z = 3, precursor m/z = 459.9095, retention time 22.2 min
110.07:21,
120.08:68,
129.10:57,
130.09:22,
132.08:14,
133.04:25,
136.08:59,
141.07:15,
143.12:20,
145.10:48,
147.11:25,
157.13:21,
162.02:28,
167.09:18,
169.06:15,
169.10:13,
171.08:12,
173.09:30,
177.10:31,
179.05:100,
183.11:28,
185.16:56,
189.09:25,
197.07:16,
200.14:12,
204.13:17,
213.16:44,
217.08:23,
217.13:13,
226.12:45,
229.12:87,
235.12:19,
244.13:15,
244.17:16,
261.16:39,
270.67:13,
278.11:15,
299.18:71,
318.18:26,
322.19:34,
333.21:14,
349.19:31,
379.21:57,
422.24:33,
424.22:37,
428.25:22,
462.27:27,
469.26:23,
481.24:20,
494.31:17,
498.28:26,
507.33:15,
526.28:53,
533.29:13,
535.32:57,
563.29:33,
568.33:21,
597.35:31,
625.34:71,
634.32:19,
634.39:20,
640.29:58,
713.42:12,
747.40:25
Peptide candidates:
1. (cam)-ALHFVISEYNK - possible, 60%
2. ALH(cam)FVISEYNK - unlikely, 15%
3. none of these - unlikely, 25%
The peaks do not settle the modification site.
Observed mass: 1376.707 Da
Explained peaks (best match): 110.07 immonium H, 120.08 immonium F, 129.10 y1-H2O, 130.09 y1-NH3, 136.08 immonium Y, 147.11 y1, 244.13 y2-NH3, 261.16 y2, 379.21 b3, 424.22 y3, 498.28 a4, 526.28 b4, 597.35 a5, 625.34 b5, 640.29 y5

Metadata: The sample comes from Homo sapiens. The sample: material: sputum. Protein cleavage by trypsin. Spectrometer: Q Exactive HF.